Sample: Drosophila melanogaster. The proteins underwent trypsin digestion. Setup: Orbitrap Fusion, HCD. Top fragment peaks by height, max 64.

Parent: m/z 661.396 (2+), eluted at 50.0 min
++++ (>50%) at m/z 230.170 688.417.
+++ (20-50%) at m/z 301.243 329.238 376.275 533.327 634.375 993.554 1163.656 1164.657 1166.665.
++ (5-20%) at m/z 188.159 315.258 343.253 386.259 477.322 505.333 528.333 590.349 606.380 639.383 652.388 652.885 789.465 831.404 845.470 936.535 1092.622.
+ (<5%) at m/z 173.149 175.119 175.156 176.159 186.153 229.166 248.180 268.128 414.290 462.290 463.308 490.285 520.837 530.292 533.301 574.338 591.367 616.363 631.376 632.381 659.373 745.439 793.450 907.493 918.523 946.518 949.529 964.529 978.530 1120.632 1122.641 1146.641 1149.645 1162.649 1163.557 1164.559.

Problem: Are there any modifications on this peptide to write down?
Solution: Yes, specifically a TMT 6/10/11-plex tag on the N-terminus and a TMT 6/10/11-plex tag on K8.

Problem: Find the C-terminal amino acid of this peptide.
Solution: K = lysine.

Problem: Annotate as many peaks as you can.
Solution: 376.275 is y1, 477.322 is y2, 591.367 is y3, 688.417 is y4, 789.465 is y5, 936.535 is y6, 993.554 is y7, 329.238 is b1, 386.259 is b2, 533.327 is b3, 634.375 is b4, 845.470 is b6, 946.518 is b7, 574.338 is y3-NH3, 918.523 is y6-H2O, 616.363 is b4-H2O, 301.243 is a1, 505.333 is a3, 606.380 is a4, 652.388 is precursor-H2O 2+, 652.885 is precursor-NH3 2+, 230.170 is whole tag

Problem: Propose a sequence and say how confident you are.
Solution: (+229.16)-VGFTPNTK(+229.16) 99%